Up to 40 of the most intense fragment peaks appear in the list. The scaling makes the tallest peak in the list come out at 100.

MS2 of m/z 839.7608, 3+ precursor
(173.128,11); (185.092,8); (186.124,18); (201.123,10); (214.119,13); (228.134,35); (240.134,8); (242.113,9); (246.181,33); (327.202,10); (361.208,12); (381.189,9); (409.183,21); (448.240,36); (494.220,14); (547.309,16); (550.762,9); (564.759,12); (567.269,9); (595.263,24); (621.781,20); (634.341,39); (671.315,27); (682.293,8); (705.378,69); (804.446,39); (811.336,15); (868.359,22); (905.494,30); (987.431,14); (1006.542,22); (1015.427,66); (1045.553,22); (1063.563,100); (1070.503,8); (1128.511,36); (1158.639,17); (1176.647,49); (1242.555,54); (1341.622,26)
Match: GDVHWSEGFLNVLGTTVASVSDVK
Confidence in the match: 0.99
Modified residues: none | Elemental formula: C112H173N29O37 | Precursor mass error: +2.3 ppm | Intensity explained: 94% | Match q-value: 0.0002 | Neutral mass: 2516.261 Da
Peak annotations:
- 173.128: internal TV-CO
- 186.124: internal NV-CO
- 201.123: internal TV
- 214.119: internal NV
- 228.134: internal LN
- 246.181: y2
- 327.202: internal LNV
- 361.208: y3
- 381.189: a4
- 409.183: b4
- 448.240: y4
- 547.309: y5
- 564.759: b10^2
- 567.269: a5
- 595.263: b5
- 621.781: b11^2
- 634.341: y6
- 671.315: b12^2
- 682.293: b6
- 705.378: y7
- 804.446: y8
- 811.336: b7
- 868.359: b8
- 905.494: y9
- 987.431: a9
- 1006.542: y10
- 1015.427: b9
- 1045.553: y11-H2O
- 1063.563: y11
- 1128.511: b10
- 1158.639: y12-H2O
- 1176.647: y12
- 1242.555: b11
- 1341.622: b12

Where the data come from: Sample conditions: organism: SEM1b microbial consortium (Ruminiclostridium thermocellum, Coprothermobacter proteolyticus, Methanothermobacter thermautotrophicus and others); material: cells from culture; medium: spruce cellulose medium; time: 23 h. Cleavage enzyme: trypsin. For these measurements the instrument was Q Exactive and fragmentation was done by HCD.